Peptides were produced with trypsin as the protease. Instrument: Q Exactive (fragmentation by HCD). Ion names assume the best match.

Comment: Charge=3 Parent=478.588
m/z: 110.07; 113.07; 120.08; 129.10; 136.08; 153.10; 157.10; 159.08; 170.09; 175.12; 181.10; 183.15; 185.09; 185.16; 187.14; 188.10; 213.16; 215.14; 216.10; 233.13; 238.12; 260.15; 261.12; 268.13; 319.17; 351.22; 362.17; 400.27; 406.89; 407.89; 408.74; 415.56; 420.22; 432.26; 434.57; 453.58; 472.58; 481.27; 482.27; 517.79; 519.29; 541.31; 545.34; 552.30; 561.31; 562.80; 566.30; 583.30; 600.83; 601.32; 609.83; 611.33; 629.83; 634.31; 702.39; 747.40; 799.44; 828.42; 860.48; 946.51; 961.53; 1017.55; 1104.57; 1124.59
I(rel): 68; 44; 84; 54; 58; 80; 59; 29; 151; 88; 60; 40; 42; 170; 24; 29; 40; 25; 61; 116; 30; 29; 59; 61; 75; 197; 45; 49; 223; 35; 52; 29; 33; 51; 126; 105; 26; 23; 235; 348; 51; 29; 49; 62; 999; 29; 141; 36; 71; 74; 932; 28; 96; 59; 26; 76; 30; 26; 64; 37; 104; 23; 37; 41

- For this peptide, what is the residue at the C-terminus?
  That is arginine (R).

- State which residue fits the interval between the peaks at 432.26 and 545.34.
  The interval measures 113.08 and matches leucine or isoleucine (L/I), residue mass 113.08.

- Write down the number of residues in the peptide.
  It has 14 residues.

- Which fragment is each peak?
  y1 +R (175.12) | y3 +GS (319.17) | y4 +L (432.26) | y5 +I (545.34) | y6++ +R (351.22) | y7++ +D (408.74) | y8++ +F (482.27) | y9++ +A (517.79) | y10++ +S (561.31) | y11++ +P (609.83) | y11+++ (406.89) | b3 +GGT (216.10) | y7-NH3 (799.44) | y8-NH3 (946.51) | y9-NH3 (1017.55) | y10-NH3 (1104.57) | y10-H2O++ (552.30) | y11-H2O++ (600.83) | y11-NH3++ (601.32) | a3 (188.10) | parent-H2O+++ (472.58) | internal PS-CO (157.10) | internal GT (159.08) | internal PS (185.09) | immonium F (120.08)

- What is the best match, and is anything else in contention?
  GGTPSAFDRILGSR
Estimated confidence: 99%
Likely also present: LVPYTLLDDRTK (3+), giving b2 (213.16) | y4 (519.29) | y5 (634.31) | y6 (747.40) | y7 (860.48) | y8 (961.53) | y9 (1124.59)